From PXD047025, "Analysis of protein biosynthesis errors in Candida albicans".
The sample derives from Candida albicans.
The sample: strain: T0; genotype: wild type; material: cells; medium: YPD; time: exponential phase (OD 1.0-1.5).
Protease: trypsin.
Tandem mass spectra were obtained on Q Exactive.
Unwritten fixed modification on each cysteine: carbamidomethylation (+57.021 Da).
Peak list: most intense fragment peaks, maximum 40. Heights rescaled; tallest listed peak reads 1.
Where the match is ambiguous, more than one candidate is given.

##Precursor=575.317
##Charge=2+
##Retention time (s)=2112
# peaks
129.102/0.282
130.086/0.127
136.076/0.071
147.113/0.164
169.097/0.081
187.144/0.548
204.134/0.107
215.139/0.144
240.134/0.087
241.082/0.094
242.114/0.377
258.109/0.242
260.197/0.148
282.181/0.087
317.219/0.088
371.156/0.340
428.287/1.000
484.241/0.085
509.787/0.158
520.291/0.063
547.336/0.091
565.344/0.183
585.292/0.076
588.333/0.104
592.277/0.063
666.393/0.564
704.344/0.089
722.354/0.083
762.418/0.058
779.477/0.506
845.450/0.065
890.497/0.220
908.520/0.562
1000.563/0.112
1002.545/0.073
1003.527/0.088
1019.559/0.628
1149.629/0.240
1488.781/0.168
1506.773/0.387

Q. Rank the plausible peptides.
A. [Acetyl]-AQELTHPAIK
Match probability: 99%

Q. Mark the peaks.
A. y(1)-H2O (129.102) | y(1)-NH3 (130.086) | y(1) (147.113) | internal-PA (169.097) | internal-LT-CO (187.144) | internal-LT (215.139) | b(2) (242.114) | internal-QE (258.109) | y(2) (260.197) | internal-PAI (282.181) | b(3) (371.156) | y(4) (428.287) | b(4) (484.241) | y(9)-H2O^2+ (509.787) | y(5) (565.344) | b(5) (585.292) | y(6) (666.393) | b(6)-H2O (704.344) | b(6) (722.354) | y(7) (779.477) | y(8) (908.520) | b(9) (1003.527) | y(9)-NH3 (1019.559) | precursor (1149.629)

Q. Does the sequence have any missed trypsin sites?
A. Zero.

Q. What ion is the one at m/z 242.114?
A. The peak at m/z 242.114 is b(2): the first 2 residues (AQ), charge 1+.

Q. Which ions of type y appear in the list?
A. y1, y2, y4, y5, y6, y7 and y8.

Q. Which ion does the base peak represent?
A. m/z 428.287 is assigned as y(4), that is, the last 4 residues (PAIK), charge 1+.